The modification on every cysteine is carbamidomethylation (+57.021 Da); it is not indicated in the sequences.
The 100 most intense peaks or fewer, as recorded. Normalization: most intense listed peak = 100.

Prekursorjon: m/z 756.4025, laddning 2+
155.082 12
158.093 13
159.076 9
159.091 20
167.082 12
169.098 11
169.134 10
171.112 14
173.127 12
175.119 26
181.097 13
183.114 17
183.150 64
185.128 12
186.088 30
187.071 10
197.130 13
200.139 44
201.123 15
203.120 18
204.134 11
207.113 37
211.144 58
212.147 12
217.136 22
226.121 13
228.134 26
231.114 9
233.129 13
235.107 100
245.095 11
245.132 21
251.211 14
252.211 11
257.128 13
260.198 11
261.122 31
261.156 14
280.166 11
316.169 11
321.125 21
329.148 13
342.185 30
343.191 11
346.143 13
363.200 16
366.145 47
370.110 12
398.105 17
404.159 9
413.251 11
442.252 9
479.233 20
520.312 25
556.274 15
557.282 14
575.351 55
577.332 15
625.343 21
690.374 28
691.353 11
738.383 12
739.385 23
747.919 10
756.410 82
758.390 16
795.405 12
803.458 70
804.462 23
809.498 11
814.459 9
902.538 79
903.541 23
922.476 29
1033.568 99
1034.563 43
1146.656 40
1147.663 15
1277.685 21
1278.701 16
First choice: YAMLMVLDVLSTR
Est. probability: 0.99
Mods: none
Molecular formula: C67H114N16O19S2
Monoisotopic mass: 1510.7888 Da
Mass error: +1.1 ppm
Matched intensity: 41%
Bond coverage: 9 of 12
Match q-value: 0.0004
Observed mass: 1510.790 Da
Residues whose order the peaks leave open: Y1-A2, V9-L10, S11-T12
Identified fragments:
158.093,y1-NH3
175.119,y1
207.113,a2
235.107,b2
316.169,AML internal
363.200,y3
366.145,b3
479.233,b4
575.351,y5
690.374,y6
803.458,y7
804.462,y7 M+1
902.538,y8
903.541,y8 M+1
1033.568,y9
1034.563,y9 M+1
1146.656,y10
1147.663,y10 M+1
1277.685,y11

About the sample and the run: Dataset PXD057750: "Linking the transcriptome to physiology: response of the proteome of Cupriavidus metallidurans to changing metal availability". The sample material stems from Cupriavidus metallidurans CH34. The sample: medium: Tris-buffered mineral salt medium with sodium gluconate. Enzyme used for proteolysis: trypsin. Recorded with HCD fragmentation (instrument: Orbitrap Exploris 480).